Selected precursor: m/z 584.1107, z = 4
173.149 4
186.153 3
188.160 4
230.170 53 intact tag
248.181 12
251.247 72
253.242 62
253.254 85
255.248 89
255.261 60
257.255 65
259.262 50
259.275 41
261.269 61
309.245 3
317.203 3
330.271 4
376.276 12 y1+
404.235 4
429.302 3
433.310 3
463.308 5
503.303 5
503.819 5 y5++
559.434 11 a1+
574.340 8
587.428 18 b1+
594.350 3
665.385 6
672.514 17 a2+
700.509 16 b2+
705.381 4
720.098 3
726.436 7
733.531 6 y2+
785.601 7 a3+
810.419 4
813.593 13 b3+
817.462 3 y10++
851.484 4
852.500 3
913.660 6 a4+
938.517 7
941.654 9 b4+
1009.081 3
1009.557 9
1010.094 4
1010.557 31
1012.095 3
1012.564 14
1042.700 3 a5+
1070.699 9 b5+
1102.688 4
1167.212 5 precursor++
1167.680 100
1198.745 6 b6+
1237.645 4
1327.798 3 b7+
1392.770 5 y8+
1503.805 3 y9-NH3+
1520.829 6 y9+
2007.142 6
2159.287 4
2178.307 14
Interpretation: [TMT6plex]-K[TMT6plex]IIQEQESGEK[TMT6plex]K[TMT6plex]
Estimated confidence: 0.90
Formula: C92[13C]16H185N21[15N]4O30
Theoretical neutral mass: 2332.4137 Da
Error: -0.0 ppm
Backbone bonds with an ion: 9 of 11
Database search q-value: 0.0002
Species: Mytilus galloprovincialis
Measured neutral mass: 2332.414 Da
Order taken from the database: S8-E10

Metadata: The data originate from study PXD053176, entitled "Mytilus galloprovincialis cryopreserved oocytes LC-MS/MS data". Sample from Mytilus galloprovincialis. Sample details: material: oocytes; multiplexed conditions: seawater control, DMSO 1.5 M, ethylene glycol 1.5 M, each cryoprotectant with flash freezing or monitored slow freezing; fraction: 5. Proteins were cut into peptides with trypsin. Tandem mass spectra were obtained on LTQ Orbitrap Elite.